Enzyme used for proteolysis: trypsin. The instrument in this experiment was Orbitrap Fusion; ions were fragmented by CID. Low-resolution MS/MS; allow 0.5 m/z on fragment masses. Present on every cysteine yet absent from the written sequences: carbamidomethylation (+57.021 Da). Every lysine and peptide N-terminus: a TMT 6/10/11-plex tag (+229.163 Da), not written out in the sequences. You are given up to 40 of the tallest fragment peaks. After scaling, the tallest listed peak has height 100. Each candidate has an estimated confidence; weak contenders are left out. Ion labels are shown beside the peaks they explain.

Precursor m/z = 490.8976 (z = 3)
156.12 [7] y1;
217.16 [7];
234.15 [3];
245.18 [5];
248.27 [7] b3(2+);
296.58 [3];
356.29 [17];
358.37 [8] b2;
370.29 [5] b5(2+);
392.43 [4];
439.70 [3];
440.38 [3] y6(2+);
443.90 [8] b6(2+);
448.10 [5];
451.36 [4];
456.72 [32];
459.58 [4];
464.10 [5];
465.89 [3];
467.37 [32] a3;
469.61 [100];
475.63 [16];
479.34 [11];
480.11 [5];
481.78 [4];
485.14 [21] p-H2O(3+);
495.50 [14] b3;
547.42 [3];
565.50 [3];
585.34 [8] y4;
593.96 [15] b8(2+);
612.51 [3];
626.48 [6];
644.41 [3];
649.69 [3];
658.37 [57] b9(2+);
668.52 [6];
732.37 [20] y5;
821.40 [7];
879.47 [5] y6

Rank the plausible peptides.
AGHPFM(+15.99)WNEH 99%

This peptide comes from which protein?
Creatine kinase M-type (Ckm, P07310), residues 267 to 276.

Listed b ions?
b2, b3, b5, b6, b8 and b9.

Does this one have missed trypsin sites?
No missed cleavages.

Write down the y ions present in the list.
y1, y4, y5 and y6.